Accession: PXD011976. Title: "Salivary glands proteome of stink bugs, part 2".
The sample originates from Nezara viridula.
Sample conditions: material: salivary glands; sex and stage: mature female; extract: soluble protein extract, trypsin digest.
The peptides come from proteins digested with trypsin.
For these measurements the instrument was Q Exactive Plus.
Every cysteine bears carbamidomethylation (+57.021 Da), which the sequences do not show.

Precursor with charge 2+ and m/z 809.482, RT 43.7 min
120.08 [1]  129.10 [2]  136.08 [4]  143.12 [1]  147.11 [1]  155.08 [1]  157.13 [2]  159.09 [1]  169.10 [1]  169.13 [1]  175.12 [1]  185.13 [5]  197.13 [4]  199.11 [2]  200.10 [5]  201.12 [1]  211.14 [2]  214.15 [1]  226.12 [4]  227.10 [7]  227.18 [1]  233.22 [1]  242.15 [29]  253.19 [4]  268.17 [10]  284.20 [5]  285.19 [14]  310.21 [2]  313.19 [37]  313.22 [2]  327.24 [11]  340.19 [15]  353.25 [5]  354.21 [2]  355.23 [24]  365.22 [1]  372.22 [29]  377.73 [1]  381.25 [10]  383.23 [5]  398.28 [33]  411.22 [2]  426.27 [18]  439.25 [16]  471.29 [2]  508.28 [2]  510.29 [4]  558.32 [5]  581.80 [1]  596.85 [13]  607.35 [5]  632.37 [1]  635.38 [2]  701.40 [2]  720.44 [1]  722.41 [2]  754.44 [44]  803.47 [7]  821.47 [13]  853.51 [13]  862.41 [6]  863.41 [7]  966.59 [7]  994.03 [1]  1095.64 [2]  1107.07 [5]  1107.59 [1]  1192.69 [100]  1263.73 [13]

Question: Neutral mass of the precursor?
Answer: Using (m/z − 1.00728) × 2, the mass is 1616.949 Da.

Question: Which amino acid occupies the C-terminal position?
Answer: Lysine, i.e. K.

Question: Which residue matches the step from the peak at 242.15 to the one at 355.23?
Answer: The gap amounts to 113.08; the matching residue is leucine or isoleucine (L/I) at residue mass 113.08.

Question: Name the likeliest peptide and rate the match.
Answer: {"AGLLAPEIVPVSVPQK": "99%"}

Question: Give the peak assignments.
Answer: 129.10 y1-H2O | 147.11 y1 | 157.13 LA-CO internal | 169.10 AP internal | 169.13 VP-CO internal | 185.13 LA internal | 197.13 VP internal | 199.11 PE-CO internal | 214.15 a3 | 226.12 PQ internal | 227.10 PE internal | 227.18 LL internal | 242.15 b3 | 284.20 GLL internal | 310.21 IVP internal | 327.24 a4 | 340.19 PEI internal | 354.21 y3-H2O | 355.23 b4 | 372.22 y3 | 383.23 VPVS internal | 398.28 a5 | 426.27 b5 | 439.25 PEIV internal | 471.29 y4 | 558.32 y5 | 596.85 y11^2 | 632.37 y12^2 | 635.38 PEIVPV internal | 754.44 y7 | 853.51 y8 | 1095.64 y10 | 1192.69 y11 | 1263.73 y12

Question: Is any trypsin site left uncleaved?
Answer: None present.

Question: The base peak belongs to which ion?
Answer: What appears at m/z 1192.69 is y11, namely the last 11 residues (PEIVPVSVPQK), charge 1+.